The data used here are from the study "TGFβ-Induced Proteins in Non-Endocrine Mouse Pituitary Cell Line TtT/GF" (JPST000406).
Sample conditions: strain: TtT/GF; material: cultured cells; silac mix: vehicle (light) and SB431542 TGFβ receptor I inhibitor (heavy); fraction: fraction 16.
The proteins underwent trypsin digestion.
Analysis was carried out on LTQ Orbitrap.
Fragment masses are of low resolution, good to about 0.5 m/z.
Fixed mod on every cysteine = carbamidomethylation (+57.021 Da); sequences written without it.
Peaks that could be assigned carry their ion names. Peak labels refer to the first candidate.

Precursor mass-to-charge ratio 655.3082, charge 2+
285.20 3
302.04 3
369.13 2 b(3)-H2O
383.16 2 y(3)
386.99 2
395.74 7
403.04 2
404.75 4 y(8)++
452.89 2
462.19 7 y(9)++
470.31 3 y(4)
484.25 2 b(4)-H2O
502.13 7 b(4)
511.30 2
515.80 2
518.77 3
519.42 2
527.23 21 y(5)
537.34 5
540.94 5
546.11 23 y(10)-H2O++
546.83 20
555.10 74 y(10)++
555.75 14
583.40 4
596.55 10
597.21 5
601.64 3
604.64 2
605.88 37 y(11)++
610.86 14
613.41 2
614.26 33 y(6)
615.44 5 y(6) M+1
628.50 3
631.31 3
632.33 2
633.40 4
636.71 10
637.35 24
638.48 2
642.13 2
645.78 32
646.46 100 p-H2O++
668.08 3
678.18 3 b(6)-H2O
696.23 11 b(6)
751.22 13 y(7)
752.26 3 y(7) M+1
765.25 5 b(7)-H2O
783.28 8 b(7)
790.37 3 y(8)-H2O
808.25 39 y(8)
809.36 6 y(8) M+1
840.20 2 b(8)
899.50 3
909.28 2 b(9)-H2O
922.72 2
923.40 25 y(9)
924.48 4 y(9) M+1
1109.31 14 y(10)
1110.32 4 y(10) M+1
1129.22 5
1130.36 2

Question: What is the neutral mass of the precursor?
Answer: Neutral mass = 2 × (m/z − 1.00728) = 1308.602 Da.

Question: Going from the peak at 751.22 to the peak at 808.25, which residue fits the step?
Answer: gap=57.03; residue=glycine (G); residue mass=57.02

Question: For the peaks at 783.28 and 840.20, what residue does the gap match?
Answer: gap=56.92; residue=glycine (G); residue mass=57.02

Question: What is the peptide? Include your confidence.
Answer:
1) VTWDGHSGSMAR(+6.02), firm, 99%

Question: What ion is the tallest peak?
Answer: At m/z 646.46: p-H2O++, corresponding to the whole peptide after loss of water.

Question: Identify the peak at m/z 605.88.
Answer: The ion y(11)++ gives the peak at m/z 605.88; it corresponds to the last 11 residues (TWDGHSGSMAR), charge 2+.